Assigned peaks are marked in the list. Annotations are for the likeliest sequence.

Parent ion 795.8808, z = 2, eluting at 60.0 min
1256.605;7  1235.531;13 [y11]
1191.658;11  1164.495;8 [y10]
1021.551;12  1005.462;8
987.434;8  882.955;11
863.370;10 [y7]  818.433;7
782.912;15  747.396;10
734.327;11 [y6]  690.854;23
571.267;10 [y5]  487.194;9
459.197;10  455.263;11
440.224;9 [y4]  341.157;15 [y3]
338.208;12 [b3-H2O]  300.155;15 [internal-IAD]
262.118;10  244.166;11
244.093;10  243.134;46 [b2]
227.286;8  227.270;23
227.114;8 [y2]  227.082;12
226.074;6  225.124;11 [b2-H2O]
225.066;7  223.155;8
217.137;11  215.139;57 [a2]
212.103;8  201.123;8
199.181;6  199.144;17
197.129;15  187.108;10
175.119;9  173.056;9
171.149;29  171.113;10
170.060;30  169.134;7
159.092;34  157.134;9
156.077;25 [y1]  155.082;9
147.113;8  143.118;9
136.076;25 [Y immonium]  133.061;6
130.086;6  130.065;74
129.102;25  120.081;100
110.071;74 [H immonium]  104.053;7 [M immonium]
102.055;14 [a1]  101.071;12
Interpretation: ELIADSVEYMVNAH
Estimated confidence: secure
Modified residues: none; Monoisotopic mass: 1589.7396 Da; Mass error: +4.7 ppm; Precursor neutral mass: 1589.747 Da; Stretches of unproven order: E1-L2, D5-V7

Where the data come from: The digest was prepared with trypsin. Fragmentation = HCD.